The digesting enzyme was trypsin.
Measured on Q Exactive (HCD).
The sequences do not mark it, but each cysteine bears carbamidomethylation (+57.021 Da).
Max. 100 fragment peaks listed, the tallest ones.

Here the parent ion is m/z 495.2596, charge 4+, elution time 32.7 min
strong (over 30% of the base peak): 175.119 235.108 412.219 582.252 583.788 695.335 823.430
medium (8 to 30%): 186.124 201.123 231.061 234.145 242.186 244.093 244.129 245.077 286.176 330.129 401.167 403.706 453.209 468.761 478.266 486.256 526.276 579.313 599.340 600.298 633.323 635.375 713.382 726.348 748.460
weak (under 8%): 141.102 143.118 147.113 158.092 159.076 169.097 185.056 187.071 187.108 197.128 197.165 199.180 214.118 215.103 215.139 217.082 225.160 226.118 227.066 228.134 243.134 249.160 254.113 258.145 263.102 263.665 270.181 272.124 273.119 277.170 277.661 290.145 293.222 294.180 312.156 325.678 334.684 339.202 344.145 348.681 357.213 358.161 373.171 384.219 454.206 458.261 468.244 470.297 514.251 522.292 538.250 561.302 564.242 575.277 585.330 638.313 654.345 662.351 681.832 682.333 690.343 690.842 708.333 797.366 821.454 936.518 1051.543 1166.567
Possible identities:
#1 IKDELNVDDIKIEYDR, 99%
Modifications: none | Chemical formula: C86H140N22O31 | Mass error: +1.9 ppm | Explained intensity: 66% | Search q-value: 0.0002 | Neutral mass: 1977.009 Da
Explained peaks:
158.09  y1-NH3
175.12  y1
186.12  int NV-CO
187.11  int VD-CO
214.12  int NV
215.10  int VD
215.14  int EL-CO
217.08  int DE-CO
225.16  b2-NH3
227.07  int DE-H2O
228.13  int LN
231.06  int DD
242.19  b2
243.13  int EL
244.13  int KD
245.08  int DE
273.12  y2-NH3
290.15  y2
330.13  int VDD
339.20  b3-H2O
344.15  int DDI
348.68  b6-NH3++
357.21  b3
358.16  int DEL
373.17  int KDE
403.71  y6-NH3++
412.22  y6++
453.21  y3
458.26  a4
468.24  b4-H2O
468.76  y7++
470.30  int DIKI
486.26  b4
526.28  y8++
564.24  y4-H2O
575.28  y9-NH3++
582.25  y4
583.79  y9++
599.34  b5
633.32  y10++
681.83  y11-NH3++
682.33  y11-NH3++ isotope
690.34  y11++
690.84  y11++ isotope
695.34  y5
713.38  b6
823.43  y6
936.52  y7
1051.54  y8
1166.57  y9